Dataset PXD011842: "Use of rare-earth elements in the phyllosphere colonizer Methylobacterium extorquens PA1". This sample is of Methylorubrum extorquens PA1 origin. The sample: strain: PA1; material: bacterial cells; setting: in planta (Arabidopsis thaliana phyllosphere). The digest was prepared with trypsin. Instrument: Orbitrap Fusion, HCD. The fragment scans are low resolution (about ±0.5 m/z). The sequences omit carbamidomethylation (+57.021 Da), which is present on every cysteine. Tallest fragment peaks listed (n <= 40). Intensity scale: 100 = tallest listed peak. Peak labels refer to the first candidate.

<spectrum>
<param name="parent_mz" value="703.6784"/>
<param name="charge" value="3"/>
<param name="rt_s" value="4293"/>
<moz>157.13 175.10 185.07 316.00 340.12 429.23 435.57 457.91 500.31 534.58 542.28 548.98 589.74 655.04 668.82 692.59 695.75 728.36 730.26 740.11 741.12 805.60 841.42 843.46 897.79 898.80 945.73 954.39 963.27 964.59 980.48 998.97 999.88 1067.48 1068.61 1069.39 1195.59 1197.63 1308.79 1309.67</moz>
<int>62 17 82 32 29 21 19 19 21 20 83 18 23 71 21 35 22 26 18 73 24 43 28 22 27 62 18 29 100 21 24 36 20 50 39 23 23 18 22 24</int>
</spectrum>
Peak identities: y1+ +R = 175.10, y5+ = 542.28, y6+ +W = 728.36, y7+ +D = 843.46, y8+ +H = 980.48, y9+ +S = 1067.48, y9++ = 534.58, y10+ +Q = 1195.59, y11++ +L = 655.04, y13++ +AV = 740.11, y14++ +M = 805.60, y16++ +DA = 898.80, y17++ +E = 963.27, y18++ +A = 998.97, b2+ +IA = 185.07, b4+ +ED = 429.23, b5+ +A = 500.31, b9++ = 457.91, a2+ or y1-H2O+ = 157.13, y10-NH3++ or y10-H2O++ = 589.74, y17-NH3++ or y17-H2O++ = 954.39, y9+ iso1 = 1068.61
Call: IAEDAMAVLQSHDWPGNVR (0.99)
Modifications: none; Precursor mass error: +1.2 ppm; Explained intensity: 69%; Source protein: Two component, sigma54 specific, transcriptional regulator, Fis family (Mchl_3050, B7KRF2); Organism: Methylorubrum extorquens